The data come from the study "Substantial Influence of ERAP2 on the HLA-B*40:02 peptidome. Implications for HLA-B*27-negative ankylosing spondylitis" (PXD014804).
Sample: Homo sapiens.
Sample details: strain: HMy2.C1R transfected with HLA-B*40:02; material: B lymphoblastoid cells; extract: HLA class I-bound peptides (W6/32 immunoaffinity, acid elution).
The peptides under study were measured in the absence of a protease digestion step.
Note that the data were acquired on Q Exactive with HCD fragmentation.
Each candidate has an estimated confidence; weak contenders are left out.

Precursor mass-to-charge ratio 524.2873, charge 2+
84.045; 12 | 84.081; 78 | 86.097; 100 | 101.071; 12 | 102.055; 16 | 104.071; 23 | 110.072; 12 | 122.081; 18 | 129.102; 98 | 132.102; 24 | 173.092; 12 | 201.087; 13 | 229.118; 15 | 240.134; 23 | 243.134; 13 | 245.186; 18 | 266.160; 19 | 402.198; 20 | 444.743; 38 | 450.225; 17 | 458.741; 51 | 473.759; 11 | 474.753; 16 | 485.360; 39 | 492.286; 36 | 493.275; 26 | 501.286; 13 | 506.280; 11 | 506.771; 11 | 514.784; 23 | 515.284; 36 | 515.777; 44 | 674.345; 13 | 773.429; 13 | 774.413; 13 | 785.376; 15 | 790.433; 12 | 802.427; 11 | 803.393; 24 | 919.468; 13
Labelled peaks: 84.045 [E-H2O immonium], 84.081 [K-NH3 immonium], 86.097 [L/I immonium], 102.055 [E immonium], 132.102 [y1], 240.134 [b2-H2O], 243.134 [int. EI], 245.186 [y2], 402.198 [b7^2+], 450.225 [b8-NH3^2+], 458.741 [b8^2+], 515.284 [parent-H2O^2+], 515.777 [parent-NH3^2+], 674.345 [b6], 785.376 [b7-H2O], 790.433 [y7], 803.393 [b7], 919.468 [y8]
Call: KENSSKEIL, probability 0.99
Mods: none | Formula: C44H78N12O17 | Calculated mass: 1046.5608 Da | Mass error: -0.7 ppm | Explained intensity: 52% | Measured neutral mass: 1046.560 Da | Stretches of unproven order: N3-K6